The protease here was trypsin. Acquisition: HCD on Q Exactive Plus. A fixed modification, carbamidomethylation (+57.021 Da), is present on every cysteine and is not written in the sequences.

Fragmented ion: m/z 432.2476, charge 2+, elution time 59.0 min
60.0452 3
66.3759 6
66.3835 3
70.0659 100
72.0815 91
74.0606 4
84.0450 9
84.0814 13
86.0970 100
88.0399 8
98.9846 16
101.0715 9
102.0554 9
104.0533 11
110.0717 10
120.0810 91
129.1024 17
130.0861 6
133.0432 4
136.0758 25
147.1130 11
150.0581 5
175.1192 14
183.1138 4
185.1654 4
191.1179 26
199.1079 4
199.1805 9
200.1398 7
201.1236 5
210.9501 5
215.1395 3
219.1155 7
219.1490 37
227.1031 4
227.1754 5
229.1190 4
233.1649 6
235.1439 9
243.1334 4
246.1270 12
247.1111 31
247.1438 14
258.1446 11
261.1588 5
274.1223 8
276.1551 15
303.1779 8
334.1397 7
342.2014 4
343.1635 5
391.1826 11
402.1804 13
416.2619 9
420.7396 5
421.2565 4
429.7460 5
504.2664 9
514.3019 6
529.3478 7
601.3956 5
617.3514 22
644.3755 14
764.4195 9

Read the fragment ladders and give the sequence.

The precursor appears at m/z 432.2476 with charge 2+; its neutral mass is 862.481 Da.

y ladder, starting at 19.018 for water plus a proton, read from the C-terminus:
y1 147.1130: +128.0952 = K
y2 276.1551: +129.0421 = E
y3 391.1826: +115.0275 = D
y4 504.2664: +113.0838 = L/I
y5 617.3514: +113.0850 = L/I
y6 764.4195: +147.0681 = F
Taking the last y ion from MH+ leaves 99.07 = V

matched_peptide = VFLLDEK; calculated_mass = 862.480 Da. The steps do not tell L from I, so the letters chosen there are not shown by the ladders.

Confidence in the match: 99%
Peak assignments:
- imm. V, 72.0815
- imm. E-18, 84.0450
- imm. K-17, 84.0814
- imm. L/I, 86.0970
- imm. D, 88.0399
- imm. E, 102.0554
- imm. F, 120.0810
- y1-18, 129.1024
- y1-17, 130.0861
- y1, 147.1130
- int(LL-28), 199.1805
- int(LD-28), 201.1236
- a2, 219.1490
- int(LL), 227.1754
- int(LD), 229.1190
- int(FL-28), 233.1649
- b2, 247.1438
- y2-18, 258.1446
- int(FL), 261.1588
- y2, 276.1551
- int(LLD), 342.2014
- y3, 391.1826
- y4, 504.2664
- y5, 617.3514
- y6, 764.4195